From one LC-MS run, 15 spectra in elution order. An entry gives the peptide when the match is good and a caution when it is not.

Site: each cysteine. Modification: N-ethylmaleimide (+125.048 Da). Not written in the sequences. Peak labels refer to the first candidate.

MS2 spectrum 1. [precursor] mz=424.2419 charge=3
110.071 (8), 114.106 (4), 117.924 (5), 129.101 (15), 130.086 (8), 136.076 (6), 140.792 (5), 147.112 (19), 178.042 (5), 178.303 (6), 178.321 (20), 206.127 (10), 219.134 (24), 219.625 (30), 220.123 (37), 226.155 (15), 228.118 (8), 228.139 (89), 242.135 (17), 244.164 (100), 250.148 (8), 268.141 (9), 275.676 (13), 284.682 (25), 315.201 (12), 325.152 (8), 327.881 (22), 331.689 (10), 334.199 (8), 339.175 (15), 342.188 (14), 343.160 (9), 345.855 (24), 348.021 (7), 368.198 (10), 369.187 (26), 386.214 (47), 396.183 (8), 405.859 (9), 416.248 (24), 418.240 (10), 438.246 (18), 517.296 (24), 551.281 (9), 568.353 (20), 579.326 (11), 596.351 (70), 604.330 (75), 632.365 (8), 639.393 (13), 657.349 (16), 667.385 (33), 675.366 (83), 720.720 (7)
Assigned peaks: 244.16 is y2; 675.37 is y7; 604.33 is y6; 596.35 is b5; 386.21 is b3; 667.39 is b6; 369.19 is b3-NH3; 517.30 is y5; 416.25 is y4; 568.35 is a5; 147.11 is y1; 242.14 is b4^2+; 657.35 is y7-H2O; 129.10 is y1-H2O; 226.16 is y2-H2O; 639.39 is a6; 315.20 is y3; 579.33 is b5-NH3; 418.24 is prec-H2O^3+; 368.20 is b3-H2O; 268.14 is b2-NH3; 130.09 is y1-NH3; 250.15 is y5-H2O^2+; 334.20 is b6^2+
Suggested sequence: QRTPLASTTAPK (0.99)
Precursor error: -0.2 ppm; Backbone bonds with an ion: 9 of 11; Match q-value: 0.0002; Neutral mass: 1269.704 Da; Order taken from the database: Q1-T3

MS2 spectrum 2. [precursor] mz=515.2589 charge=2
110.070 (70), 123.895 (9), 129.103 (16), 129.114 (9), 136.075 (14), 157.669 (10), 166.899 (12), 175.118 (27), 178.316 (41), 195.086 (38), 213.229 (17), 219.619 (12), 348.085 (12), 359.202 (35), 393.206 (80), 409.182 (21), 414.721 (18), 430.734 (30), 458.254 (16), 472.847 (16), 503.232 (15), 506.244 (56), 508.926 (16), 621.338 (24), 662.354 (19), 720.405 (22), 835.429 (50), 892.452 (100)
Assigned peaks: 892.45 is y8; 110.07 is imm H; 835.43 is y7; 195.09 is b2; 359.20 is y3; 175.12 is y1; 621.34 is y5; 720.41 is y6; 409.18 is b4; 136.08 is imm Y; 129.11 is imm R
Suggested sequence: HGDVYVPSR (0.99)
Precursor error: -0.7 ppm; Backbone bonds with an ion: 6 of 8; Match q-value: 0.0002; Neutral mass: 1028.503 Da; Order taken from the database: Y5-V6, P7-S8

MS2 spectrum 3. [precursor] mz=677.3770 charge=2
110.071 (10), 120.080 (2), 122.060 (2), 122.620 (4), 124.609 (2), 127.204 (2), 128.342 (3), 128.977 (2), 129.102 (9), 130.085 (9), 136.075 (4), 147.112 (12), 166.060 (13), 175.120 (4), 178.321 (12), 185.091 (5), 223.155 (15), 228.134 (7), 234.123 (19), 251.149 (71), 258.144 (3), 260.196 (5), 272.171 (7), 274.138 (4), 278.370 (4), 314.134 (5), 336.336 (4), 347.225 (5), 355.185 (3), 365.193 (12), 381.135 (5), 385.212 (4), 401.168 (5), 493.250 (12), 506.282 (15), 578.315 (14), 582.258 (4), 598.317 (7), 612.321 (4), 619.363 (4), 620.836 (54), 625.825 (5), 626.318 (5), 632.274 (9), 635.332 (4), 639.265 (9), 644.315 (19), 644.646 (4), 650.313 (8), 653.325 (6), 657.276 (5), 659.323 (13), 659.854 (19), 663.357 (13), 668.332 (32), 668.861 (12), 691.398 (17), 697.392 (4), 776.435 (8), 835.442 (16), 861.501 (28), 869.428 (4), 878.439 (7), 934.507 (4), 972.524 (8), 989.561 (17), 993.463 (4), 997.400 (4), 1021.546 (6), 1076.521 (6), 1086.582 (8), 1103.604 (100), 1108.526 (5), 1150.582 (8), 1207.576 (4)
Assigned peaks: 1103.60 is y11; 251.15 is b2; 620.84 is y12^2+; 861.50 is y9; 989.56 is y10; 691.40 is y7; 223.16 is a2; 578.32 is y6; 663.36 is b6; 493.25 is b4; 147.11 is y1; 668.86 is prec-NH3^2+; 365.19 is b3; 110.07 is imm H; 129.10 is y1-H2O; 130.09 is y1-NH3; 776.44 is b7; 1086.58 is y11-NH3; 972.52 is y10-NH3; 260.20 is y2; 347.23 is y3; 612.32 is y12-NH3^2+; 258.14 is int IGS
Suggested sequence: LHNQGIIGSSSIK (0.99)
Precursor error: -1.3 ppm; Backbone bonds with an ion: 9 of 12; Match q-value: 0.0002; Neutral mass: 1352.739 Da; Order taken from the database: G5-I6, G8-S10
Another precursor seems to contribute: TTESVSELPHPR [z=2] - 175.12 is y1; 272.17 is y2; 506.28 is y4; 619.36 is y5; 835.44 is y7; 934.51 is y8; 1021.55 is y9; 1150.58 is y10

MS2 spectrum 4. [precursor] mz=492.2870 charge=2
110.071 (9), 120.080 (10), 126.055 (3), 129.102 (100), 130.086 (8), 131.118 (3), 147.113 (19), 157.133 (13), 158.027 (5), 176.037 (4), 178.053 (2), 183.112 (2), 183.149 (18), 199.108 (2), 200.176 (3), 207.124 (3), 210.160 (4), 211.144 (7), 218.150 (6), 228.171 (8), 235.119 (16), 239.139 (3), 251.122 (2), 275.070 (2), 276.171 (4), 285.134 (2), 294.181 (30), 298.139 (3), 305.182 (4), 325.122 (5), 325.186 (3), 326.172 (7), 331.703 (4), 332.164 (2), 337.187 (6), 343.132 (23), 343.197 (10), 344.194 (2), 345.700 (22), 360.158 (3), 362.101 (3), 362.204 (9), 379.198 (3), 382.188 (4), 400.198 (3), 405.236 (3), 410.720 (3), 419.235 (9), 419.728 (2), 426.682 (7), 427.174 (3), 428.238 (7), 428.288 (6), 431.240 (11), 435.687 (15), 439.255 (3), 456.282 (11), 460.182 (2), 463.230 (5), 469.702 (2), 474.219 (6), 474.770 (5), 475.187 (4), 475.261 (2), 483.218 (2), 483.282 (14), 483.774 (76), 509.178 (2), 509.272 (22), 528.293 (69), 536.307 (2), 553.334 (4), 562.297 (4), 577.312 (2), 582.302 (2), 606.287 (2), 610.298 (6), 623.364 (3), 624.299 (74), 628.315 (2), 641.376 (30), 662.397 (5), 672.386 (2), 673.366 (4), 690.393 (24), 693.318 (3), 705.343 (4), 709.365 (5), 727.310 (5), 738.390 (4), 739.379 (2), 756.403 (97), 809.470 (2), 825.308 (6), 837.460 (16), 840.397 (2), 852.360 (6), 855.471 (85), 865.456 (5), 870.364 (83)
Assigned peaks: 129.10 is y1-H2O; 756.40 is y6; 855.47 is y7; 483.77 is prec-NH3^2+; 528.29 is y4; 641.38 is y5; 294.18 is y2; 690.39 is b6; 345.70 is b6^2+; 147.11 is y1; 837.46 is b7; 235.12 is int PH; 483.28 is prec-H2O^2+; 456.28 is b4; 431.24 is y3; 343.20 is b3; 120.08 is imm F; 419.24 is b7^2+; 110.07 is imm H; 228.17 is b2; 130.09 is y1-NH3; 211.14 is b2-NH3; 326.17 is b3-NH3; 428.24 is y7^2+; 428.29 is a4; 337.19 is b6-NH3^2+; 662.40 is a6; 463.23 is int DIPH; 673.37 is b6-NH3; 382.19 is int PHF; 553.33 is b5; 210.16 is b2-H2O; 276.17 is y2-H2O; 738.39 is y6-H2O; 439.26 is b4-NH3; 207.12 is int PH-CO; 410.72 is b7-NH3^2+; 325.19 is b3-H2O; 200.18 is a2; 419.73 is y7-NH3^2+; 285.13 is int HF; 809.47 is a7; 739.38 is y6-NH3; 536.31 is b5-NH3; 672.39 is b6-H2O
Suggested sequence: KVDIPHFK (0.99)
Precursor error: -0.6 ppm; Backbone bonds with an ion: 7 of 7; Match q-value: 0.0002; Neutral mass: 982.559 Da; Order taken from the database: none

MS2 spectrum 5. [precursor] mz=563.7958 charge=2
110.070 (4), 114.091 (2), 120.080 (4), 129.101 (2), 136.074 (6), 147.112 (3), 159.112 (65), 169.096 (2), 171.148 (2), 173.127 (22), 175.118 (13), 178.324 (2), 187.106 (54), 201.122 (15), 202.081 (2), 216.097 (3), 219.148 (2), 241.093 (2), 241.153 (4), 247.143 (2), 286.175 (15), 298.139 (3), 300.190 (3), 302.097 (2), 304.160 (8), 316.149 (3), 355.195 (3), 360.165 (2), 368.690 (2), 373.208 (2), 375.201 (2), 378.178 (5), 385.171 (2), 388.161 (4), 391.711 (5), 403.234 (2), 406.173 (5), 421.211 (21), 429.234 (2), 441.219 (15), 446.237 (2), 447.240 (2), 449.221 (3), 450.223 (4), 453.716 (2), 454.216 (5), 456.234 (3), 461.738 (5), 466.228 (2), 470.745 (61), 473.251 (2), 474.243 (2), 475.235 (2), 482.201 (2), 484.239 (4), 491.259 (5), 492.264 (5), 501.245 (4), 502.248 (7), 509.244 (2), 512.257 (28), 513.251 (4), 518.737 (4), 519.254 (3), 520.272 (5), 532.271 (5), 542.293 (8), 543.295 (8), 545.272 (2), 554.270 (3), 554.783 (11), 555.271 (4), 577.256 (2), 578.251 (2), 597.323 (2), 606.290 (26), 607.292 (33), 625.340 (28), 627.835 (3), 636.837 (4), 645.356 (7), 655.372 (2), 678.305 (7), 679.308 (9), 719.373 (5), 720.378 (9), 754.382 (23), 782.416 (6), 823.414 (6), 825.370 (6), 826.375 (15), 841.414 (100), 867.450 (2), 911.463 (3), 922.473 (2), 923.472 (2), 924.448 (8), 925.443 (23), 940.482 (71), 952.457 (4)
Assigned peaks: 841.41 is y7; 940.48 is y8; 159.11 is a2; 470.75 is y8^2+; 187.11 is b2; 625.34 is y5; 512.26 is y4; 754.38 is y6; 421.21 is y7^2+; 441.22 is y3; 286.18 is b3; 175.12 is y1; 554.78 is prec-H2O^2+; 304.16 is y2; 502.25 is b5; 461.74 is y8-H2O^2+; 484.24 is b5-H2O; 110.07 is imm H; 298.14 is int VSE-H2O; 355.20 is b4-H2O; 316.15 is int VSE; 373.21 is b4; 429.23 is int VSEL; 368.69 is y6-H2O^2+; 597.32 is b6-H2O; 923.47 is y8-H2O iso1; 922.47 is y8-H2O; 169.10 is b2-H2O
Suggested sequence: SVVSELAHER (0.99)
Precursor error: -0.7 ppm; Backbone bonds with an ion: 8 of 9; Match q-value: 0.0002; Neutral mass: 1125.577 Da; Order taken from the database: S1-V2

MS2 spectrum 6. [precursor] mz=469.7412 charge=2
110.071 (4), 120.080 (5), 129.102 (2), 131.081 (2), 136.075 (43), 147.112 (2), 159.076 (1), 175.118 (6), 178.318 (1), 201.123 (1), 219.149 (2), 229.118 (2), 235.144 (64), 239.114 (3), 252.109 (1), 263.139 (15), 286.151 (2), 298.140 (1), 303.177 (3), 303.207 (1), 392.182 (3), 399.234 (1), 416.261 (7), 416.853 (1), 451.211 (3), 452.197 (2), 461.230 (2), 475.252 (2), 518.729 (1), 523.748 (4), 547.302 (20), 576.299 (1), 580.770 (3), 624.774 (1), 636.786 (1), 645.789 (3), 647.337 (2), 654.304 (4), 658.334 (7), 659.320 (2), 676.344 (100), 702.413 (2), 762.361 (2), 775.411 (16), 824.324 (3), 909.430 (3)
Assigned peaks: 676.34 is y5; 235.14 is a2; 136.08 is imm Y; 547.30 is y4; 775.41 is y6; 263.14 is b2; 658.33 is y5-H2O; 416.26 is y3; 175.12 is y1; 392.18 is b3; 303.18 is y2; 659.32 is y5-NH3; 286.15 is y2-NH3; 229.12 is int VE; 461.23 is prec-NH3^2+; 201.12 is int VE-CO; 399.23 is y3-NH3
Suggested sequence: YVEMLQR (0.99)
Precursor error: -1.4 ppm; Backbone bonds with an ion: 6 of 6; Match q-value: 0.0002; Neutral mass: 937.468 Da; Order taken from the database: none

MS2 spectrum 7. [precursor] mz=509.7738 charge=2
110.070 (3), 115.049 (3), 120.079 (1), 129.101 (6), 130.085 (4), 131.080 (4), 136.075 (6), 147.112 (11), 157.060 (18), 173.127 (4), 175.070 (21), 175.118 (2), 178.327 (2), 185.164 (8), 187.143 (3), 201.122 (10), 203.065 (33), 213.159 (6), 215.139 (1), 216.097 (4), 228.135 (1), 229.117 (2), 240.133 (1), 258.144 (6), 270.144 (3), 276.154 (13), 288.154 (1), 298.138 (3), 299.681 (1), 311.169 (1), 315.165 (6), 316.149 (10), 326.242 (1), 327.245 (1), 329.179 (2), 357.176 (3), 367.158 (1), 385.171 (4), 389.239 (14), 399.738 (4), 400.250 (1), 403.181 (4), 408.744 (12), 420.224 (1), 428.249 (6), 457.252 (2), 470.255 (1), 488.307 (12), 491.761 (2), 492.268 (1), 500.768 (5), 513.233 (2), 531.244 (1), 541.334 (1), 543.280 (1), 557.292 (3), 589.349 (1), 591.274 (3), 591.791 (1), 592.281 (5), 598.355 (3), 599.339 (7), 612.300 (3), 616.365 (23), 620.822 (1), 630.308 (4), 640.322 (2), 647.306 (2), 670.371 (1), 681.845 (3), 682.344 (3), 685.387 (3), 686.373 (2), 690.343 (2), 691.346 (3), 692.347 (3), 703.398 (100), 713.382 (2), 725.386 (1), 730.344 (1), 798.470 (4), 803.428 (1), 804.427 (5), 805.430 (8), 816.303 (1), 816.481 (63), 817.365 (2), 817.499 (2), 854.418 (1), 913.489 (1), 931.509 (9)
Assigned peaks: 703.40 is y6; 816.48 is y7; 203.07 is b2; 616.37 is y5; 175.07 is a2; 389.24 is y3; 276.15 is y2; 488.31 is y4; 408.74 is y7^2+; 147.11 is y1; 316.15 is b3; 201.12 is int LS; 931.51 is y8; 185.16 is int VI-CO; 599.34 is y5-NH3; 315.17 is int SQV; 258.14 is y2-H2O; 213.16 is int VI; 428.25 is int LSQV; 129.10 is y1-H2O; 500.77 is prec-H2O^2+; 173.13 is int LS-CO; 130.09 is y1-NH3; 385.17 is b4-H2O; 630.31 is b6; 399.74 is y7-H2O^2+; 403.18 is b4; 798.47 is y7-H2O; 216.10 is int SQ; 685.39 is y6-H2O; 598.36 is y5-H2O; 612.30 is b6-H2O; 298.14 is b3-H2O; 457.25 is y8-H2O^2+; 686.37 is y6-NH3; 229.12 is int DL; 329.18 is int LSQ; 513.23 is b5-H2O; 913.49 is y8-H2O; 531.24 is b5; 288.15 is a3; 854.42 is b8-H2O; 228.14 is int QV; 299.68 is y5-H2O^2+; 725.39 is b7-H2O; 311.17 is int LSQ-H2O
Suggested sequence: SDLSQVIEK (0.99)
Precursor error: -1.2 ppm; Backbone bonds with an ion: 8 of 8; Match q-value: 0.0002; Neutral mass: 1017.533 Da; Order taken from the database: none

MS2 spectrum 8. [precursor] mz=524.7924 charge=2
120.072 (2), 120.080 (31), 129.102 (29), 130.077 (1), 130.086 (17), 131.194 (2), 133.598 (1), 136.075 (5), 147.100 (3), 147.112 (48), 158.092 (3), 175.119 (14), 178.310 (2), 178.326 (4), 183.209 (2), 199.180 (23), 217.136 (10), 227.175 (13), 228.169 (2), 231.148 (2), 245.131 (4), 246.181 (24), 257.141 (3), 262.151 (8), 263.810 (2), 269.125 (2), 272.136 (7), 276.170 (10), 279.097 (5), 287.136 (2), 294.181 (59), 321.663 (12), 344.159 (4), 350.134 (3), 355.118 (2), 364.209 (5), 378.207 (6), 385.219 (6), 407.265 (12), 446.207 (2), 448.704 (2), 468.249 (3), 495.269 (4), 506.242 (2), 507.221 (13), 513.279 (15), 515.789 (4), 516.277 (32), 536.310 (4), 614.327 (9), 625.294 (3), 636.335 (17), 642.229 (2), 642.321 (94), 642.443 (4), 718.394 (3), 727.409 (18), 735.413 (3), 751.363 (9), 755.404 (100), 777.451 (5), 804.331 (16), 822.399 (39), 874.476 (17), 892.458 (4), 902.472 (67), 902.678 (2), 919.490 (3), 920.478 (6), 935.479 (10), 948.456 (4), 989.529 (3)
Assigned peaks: 755.40 is b6; 642.32 is b5; 902.47 is b7; 294.18 is y2; 147.11 is y1; 516.28 is prec-NH3^2+; 120.08 is imm F; 129.10 is y1-H2O; 727.41 is a6; 874.48 is a7; 130.09 is y1-NH3; 513.28 is b4; 407.27 is y3; 321.66 is b5^2+; 276.17 is y2-H2O; 614.33 is a5; 272.14 is b2; 385.22 is b3; 378.21 is b6^2+; 777.45 is y6; 515.79 is prec-H2O^2+; 495.27 is b4-H2O; 536.31 is y4; 625.29 is b5-NH3; 257.14 is b4^2+
Suggested sequence: RDIQEIFK (0.99)
Precursor error: -1.0 ppm; Backbone bonds with an ion: 6 of 7; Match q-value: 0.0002; Neutral mass: 1047.570 Da; Order taken from the database: R1-D2

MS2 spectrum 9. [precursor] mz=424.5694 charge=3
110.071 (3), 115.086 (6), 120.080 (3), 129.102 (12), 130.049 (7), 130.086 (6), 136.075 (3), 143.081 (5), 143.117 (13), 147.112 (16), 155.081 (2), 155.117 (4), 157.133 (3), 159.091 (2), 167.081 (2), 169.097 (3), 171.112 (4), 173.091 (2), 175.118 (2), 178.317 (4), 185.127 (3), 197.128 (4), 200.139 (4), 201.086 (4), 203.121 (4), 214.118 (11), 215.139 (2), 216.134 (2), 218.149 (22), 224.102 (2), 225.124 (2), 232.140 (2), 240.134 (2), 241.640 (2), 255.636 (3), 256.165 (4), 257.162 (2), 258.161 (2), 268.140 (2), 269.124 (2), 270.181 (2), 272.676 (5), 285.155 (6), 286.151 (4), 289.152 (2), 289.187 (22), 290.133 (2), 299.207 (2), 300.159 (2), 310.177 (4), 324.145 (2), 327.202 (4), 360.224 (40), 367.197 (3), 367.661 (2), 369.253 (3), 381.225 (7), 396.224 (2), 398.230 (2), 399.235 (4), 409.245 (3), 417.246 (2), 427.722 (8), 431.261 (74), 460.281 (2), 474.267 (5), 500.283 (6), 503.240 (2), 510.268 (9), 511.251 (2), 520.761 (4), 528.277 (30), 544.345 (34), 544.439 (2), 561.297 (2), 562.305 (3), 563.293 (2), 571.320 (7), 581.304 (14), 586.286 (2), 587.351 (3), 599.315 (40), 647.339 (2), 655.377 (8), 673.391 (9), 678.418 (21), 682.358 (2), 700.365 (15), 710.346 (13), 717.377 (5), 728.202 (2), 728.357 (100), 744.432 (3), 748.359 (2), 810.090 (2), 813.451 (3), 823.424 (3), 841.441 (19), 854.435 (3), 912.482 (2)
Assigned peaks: 728.36 is b6; 431.26 is y5; 599.32 is b5; 360.22 is y4; 544.35 is y6; 528.28 is b4; 289.19 is y3; 218.15 is y2; 841.44 is b7; 147.11 is y1; 700.37 is a6; 581.30 is b5-H2O; 710.35 is b6-H2O; 129.10 is y1-H2O; 214.12 is int AAA; 510.27 is b4-H2O; 673.39 is y7; 655.38 is y7-H2O; 571.32 is a5; 381.23 is b3-H2O; 285.16 is int AAAA; 130.09 is y1-NH3; 500.28 is a4; 115.09 is int AA-CO; 143.08 is int AA; 272.68 is y6^2+; 286.15 is b2; 399.24 is b3; 201.09 is int EA; 200.14 is y2-H2O; 327.20 is int LAAA; 256.17 is int LAA; 823.42 is b7-H2O; 185.13 is int LA; 157.13 is int LA-CO; 255.64 is b4-H2O^2+; 813.45 is a7; 744.43 is y8; 563.29 is b11^2+; 173.09 is int EA-CO; 216.13 is y5^2+; 912.48 is b8; 269.12 is b2-NH3; 511.25 is b4-NH3; 268.14 is b2-H2O; 300.16 is b5^2+
Suggested sequence: ERLEAELAAAAK (0.99)
Precursor error: -1.4 ppm; Backbone bonds with an ion: 10 of 11; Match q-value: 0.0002; Neutral mass: 1270.686 Da; Order taken from the database: E1-R2

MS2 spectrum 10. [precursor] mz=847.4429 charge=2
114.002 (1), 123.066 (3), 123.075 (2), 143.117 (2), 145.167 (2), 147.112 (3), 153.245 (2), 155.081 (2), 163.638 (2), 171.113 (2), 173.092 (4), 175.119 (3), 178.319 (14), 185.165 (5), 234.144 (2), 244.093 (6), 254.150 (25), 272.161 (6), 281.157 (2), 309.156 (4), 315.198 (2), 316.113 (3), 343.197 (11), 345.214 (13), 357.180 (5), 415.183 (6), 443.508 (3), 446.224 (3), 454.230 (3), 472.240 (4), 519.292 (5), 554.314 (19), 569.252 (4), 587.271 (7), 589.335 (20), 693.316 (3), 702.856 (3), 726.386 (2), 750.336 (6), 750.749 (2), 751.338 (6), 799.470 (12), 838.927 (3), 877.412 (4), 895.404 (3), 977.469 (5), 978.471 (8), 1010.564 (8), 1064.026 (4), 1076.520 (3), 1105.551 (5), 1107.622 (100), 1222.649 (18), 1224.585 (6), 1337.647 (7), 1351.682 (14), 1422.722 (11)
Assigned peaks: 1107.62 is y10; 254.15 is b3-H2O; 589.34 is y5; 554.31 is y10^2+; 1222.65 is y11; 1351.68 is y12; 345.21 is y3; 799.47 is y7; 343.20 is b4; 1422.72 is y13; 1010.56 is y9; 587.27 is b6; 272.16 is b3; 415.18 is int VAED; 1105.55 is b11; 519.29 is int PPNPL; 173.09 is b2; 472.24 is b5; 309.16 is int PPN; 569.25 is b6-H2O; 877.41 is b9-H2O; 454.23 is b5-H2O; 702.86 is y13-H2O^2+; 316.11 is int AED; 147.11 is y1; 838.93 is prec-NH3^2+; 895.40 is b9; 171.11 is int VA; 143.12 is int VA-CO; 155.08 is b2-H2O
Suggested sequence: ATVAEDPPNPLPFPTK (0.99)
Precursor error: -0.6 ppm; Backbone bonds with an ion: 10 of 15; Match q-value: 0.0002; Neutral mass: 1692.871 Da; Order taken from the database: A1-T2, P8-N9, P10-L11, P12-F13, P14-T15

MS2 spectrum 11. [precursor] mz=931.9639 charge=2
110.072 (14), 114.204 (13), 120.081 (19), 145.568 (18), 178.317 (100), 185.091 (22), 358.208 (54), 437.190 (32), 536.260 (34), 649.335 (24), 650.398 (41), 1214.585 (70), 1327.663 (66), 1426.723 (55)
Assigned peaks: 1214.59 is y10; 1327.66 is y11; 1426.72 is y12; 536.26 is b6; 437.19 is b5; 649.34 is b7; 120.08 is imm F; 110.07 is imm H
Suggested sequence: ANGGHVLGFNEFTQLMK (0.60)
Neutral mass: 1861.913 Da

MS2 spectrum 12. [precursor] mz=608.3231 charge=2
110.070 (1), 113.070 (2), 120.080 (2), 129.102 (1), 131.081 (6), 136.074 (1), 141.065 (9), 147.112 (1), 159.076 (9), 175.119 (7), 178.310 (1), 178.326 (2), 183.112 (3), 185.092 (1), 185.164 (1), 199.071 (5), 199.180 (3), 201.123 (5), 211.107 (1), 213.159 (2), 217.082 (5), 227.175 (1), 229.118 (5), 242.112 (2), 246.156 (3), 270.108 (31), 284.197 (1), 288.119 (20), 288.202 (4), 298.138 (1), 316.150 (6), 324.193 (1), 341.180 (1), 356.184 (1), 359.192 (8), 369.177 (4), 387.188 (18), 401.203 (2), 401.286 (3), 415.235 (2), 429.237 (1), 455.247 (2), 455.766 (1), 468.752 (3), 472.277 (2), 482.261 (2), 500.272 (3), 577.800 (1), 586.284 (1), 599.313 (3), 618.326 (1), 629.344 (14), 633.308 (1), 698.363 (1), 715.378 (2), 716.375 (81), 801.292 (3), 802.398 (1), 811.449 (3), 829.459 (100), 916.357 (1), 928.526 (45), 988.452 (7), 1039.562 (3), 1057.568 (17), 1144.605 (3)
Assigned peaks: 829.46 is y6; 716.38 is y5; 928.53 is y7; 270.11 is b3-H2O; 288.12 is b3; 387.19 is b4; 1057.57 is y8; 629.34 is y4; 141.07 is b2-H2O; 159.08 is b2; 359.19 is a4; 175.12 is y1; 131.08 is a2; 316.15 is int SEV; 201.12 is int LS; 217.08 is int SE; 229.12 is int EV; 199.07 is int SE-H2O; 288.20 is y2; 369.18 is b4-H2O; 199.18 is int IL-CO; 1144.61 is y9; 500.27 is b5; 1039.56 is y8-H2O; 401.29 is y3; 183.11 is int LS-H2O; 811.45 is y6-H2O; 599.31 is prec-H2O^2+; 472.28 is a5; 415.24 is y6^2+; 213.16 is int VL; 482.26 is b5-H2O; 429.24 is int SEVL; 455.77 is y7-H2O^2+; 227.18 is int IL; 185.16 is int VL-CO; 298.14 is int SEV-H2O; 211.11 is int EV-H2O; 698.36 is y5-H2O
Suggested sequence: ASEVLSCILR (0.99)
Precursor error: -1.0 ppm; Backbone bonds with an ion: 9 of 9; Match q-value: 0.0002; Neutral mass: 1214.632 Da; Order taken from the database: none

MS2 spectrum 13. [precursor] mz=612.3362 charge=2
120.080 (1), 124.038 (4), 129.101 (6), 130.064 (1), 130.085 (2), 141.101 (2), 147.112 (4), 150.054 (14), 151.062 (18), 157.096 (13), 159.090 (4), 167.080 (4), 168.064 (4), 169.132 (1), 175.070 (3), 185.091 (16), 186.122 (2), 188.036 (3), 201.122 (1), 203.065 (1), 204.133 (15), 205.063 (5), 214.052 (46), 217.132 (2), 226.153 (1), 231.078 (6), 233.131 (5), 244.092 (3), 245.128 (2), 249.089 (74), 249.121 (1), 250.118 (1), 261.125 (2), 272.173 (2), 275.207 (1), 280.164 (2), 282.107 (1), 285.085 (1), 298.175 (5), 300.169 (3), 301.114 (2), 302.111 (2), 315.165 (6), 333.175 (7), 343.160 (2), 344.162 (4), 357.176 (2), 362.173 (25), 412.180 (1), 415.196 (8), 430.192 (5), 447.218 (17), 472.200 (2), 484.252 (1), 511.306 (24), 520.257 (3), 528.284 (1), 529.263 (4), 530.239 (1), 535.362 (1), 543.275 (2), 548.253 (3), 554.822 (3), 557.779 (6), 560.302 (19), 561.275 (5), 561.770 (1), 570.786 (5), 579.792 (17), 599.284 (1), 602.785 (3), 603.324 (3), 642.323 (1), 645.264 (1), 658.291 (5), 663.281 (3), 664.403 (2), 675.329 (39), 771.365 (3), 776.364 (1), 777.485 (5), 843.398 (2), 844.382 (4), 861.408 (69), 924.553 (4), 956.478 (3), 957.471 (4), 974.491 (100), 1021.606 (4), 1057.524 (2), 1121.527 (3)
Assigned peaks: 511.31 is y8^2+; 129.10 is y1-H2O; 777.49 is y6; 924.55 is y7; 1021.61 is y8; 147.11 is y1; 554.82 is y9^2+; 175.07 is a2; 130.09 is y1-NH3; 664.40 is y5; 203.07 is b2; 535.36 is y4; 282.11 is b3-H2O; 120.08 is imm F; 275.21 is y2
Suggested sequence: DSPFLEIFKK (0.90)
Precursor error: -1.6 ppm; Backbone bonds with an ion: 8 of 9; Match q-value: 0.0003; Neutral mass: 1222.658 Da; Order taken from the database: I7-F8

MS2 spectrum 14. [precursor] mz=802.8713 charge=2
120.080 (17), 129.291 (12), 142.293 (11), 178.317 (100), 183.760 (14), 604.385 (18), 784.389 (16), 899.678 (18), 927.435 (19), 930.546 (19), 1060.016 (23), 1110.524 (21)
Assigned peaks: 1110.52 is y9; 120.08 is imm F; 784.39 is y7
Suggested sequence: SFYPYYLGEHSNK (0.60)
Neutral mass: 1603.728 Da

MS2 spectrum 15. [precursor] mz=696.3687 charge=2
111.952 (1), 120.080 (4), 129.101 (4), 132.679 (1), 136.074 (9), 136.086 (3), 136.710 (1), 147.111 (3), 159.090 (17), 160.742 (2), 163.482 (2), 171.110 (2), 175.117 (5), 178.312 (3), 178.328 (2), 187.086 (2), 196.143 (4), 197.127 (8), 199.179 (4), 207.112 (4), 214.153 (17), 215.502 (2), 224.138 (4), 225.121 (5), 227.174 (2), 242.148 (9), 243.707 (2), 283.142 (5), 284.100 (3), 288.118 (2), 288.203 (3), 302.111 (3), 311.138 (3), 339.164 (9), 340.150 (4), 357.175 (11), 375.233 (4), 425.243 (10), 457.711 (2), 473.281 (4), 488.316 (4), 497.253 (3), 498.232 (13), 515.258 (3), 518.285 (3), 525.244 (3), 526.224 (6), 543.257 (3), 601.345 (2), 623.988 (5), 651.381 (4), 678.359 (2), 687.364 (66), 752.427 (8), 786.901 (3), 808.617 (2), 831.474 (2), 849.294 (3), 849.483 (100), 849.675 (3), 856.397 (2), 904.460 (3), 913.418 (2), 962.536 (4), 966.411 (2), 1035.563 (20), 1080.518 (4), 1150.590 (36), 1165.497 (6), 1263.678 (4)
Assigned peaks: 849.48 is y7; 687.36 is prec-H2O^2+; 1150.59 is y9; 1035.56 is y8; 159.09 is imm W; 214.15 is a2; 357.18 is b3; 425.24 is y7^2+; 136.07 is imm Y; 339.16 is b3-H2O; 242.15 is b2; 752.43 is y6; 526.22 is b4-NH3; 225.12 is b2-NH3; 175.12 is y1; 340.15 is b3-NH3; 651.38 is y5; 1263.68 is y10; 224.14 is b2-H2O; 488.32 is y4; 375.23 is y3; 302.11 is int DW; 543.26 is b4; 518.29 is y8^2+; 288.20 is y2; 525.24 is b4-H2O; 515.26 is a4; 831.47 is y7-H2O
Suggested sequence: QLDWPTYLSLR (0.99)
Precursor error: -1.2 ppm; Backbone bonds with an ion: 10 of 10; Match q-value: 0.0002; Neutral mass: 1390.723 Da; Order taken from the database: none

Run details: Species in the dataset: Yarrowia lipolytica and Rhodotorula toruloides. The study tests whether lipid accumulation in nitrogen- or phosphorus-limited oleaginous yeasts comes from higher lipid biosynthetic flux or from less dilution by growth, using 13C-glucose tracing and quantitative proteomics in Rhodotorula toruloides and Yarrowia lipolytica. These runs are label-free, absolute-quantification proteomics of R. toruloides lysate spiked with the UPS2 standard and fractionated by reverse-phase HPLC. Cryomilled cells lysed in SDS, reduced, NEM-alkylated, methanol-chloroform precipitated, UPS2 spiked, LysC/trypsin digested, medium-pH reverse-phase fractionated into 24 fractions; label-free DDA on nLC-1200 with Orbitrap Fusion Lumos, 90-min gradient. The digesting enzyme was trypsin. MS2 fragmentation method: HCD.